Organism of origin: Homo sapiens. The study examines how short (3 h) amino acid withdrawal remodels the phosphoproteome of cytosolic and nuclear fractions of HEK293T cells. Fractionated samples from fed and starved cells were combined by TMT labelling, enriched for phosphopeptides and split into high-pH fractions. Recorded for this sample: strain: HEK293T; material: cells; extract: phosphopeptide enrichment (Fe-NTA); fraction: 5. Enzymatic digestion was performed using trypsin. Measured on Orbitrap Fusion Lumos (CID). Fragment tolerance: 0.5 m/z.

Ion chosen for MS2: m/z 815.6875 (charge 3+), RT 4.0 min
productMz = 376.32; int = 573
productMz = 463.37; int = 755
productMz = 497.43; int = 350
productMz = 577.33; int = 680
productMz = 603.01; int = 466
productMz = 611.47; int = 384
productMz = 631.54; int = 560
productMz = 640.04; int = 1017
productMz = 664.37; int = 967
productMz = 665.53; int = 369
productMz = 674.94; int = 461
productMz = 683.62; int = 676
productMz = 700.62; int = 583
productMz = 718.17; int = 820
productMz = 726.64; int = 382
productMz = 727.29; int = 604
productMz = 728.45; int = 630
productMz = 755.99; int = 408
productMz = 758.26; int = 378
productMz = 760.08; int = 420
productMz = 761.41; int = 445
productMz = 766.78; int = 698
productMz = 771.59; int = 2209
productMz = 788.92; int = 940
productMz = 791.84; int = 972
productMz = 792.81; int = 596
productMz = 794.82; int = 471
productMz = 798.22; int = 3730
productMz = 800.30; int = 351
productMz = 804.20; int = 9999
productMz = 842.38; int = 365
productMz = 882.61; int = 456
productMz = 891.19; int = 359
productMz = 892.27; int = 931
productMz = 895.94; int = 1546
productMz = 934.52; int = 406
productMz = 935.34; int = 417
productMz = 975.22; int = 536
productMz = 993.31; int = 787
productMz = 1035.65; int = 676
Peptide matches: {"[TMT6plex]-M[Oxidation]S[Phospho]GGSTM[Oxidation]SSGGGNTNNSNSK[TMT6plex]": "45%", "[TMT6plex]-M[Oxidation]SGGS[Phospho]TM[Oxidation]SSGGGNTNNSNSK[TMT6plex]": "25%", "[TMT6plex]-M[Oxidation]SGGSTM[Oxidation]S[Phospho]SGGGNTNNSNSK[TMT6plex]": "10%", "[TMT6plex]-M[Oxidation]SGGSTM[Oxidation]SS[Phospho]GGGNTNNSNSK[TMT6plex]": "10%"}
Same sequence; the site is what is uncertain.
Protein: LIM domain-binding protein 1 (LDB1, Q86U70)
Species: Homo sapiens
Matched peaks, taking the likeliest candidate: 376.32 is y1 | 463.37 is y2 | 577.33 is y3 | 611.47 is y10++ | 640.04 is y11++ | 664.37 is y4 | 665.53 is y4 iso1 | 728.45 is b14-H3PO4++ | 761.41 is y5-NH3 | 791.84 is y14-NH3++ or y14-H2O++ | 800.30 is y14++ | 892.27 is y6 | 993.31 is b7